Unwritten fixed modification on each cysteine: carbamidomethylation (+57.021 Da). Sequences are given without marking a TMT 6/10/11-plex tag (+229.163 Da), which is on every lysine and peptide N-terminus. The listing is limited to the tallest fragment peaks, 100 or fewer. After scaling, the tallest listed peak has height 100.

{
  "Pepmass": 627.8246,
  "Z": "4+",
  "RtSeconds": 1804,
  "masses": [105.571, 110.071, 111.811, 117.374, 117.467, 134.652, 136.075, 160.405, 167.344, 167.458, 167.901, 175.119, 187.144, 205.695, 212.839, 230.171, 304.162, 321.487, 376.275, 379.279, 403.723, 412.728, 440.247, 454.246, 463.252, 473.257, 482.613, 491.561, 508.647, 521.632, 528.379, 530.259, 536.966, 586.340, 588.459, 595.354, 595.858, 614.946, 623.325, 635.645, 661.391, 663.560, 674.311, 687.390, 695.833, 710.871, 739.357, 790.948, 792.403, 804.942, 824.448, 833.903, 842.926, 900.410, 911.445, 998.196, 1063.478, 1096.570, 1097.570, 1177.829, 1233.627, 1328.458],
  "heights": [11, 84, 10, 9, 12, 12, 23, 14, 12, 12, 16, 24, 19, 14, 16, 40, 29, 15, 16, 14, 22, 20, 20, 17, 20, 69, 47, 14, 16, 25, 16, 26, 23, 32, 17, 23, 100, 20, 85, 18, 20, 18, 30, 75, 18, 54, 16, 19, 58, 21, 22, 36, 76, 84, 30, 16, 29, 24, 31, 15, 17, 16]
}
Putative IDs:
* QDITHTYKYPEGSPEER - near certain
Modifications: only the fixed ones
Molecular formula: C105[13C]8H172N26[15N]2O36
Mass error: -0.2 ppm
Intensity explained: 59%
Cleavages seen: 12 of 16
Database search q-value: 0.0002
Protein's organism: Felis catus
Precursor neutral mass: 2507.269 Da
Order not fixed by the main ion series: Q1-D2, P10-E11, G12-S13, P14-E15
Ion assignments: 110.07: imm H, 136.08: imm Y, 175.12: y1, 230.17: tag ion, 304.16: y2, 403.72: b5-H2O(2+), 412.73: b5(2+), 454.25: b6-H2O(2+), 463.25: b6(2+), 473.26: b2, 482.61: b8(3+), 530.26: y4, 536.97: b9(3+), 586.34: b3, 623.33: precursor-H2O(4+), 674.31: y6, 687.39: b4, 710.87: y10(2+), 792.40: y11(2+), 804.94: b9(2+), 824.45: b5, 842.93: y12(2+), 900.41: y8, 911.45: y13(2+), 1063.48: y9

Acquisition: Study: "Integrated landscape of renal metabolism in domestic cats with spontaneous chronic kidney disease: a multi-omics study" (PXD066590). Species sampled: Felis catus. Peptides were produced with trypsin as the protease. Instrument for these spectra: Orbitrap Fusion Lumos.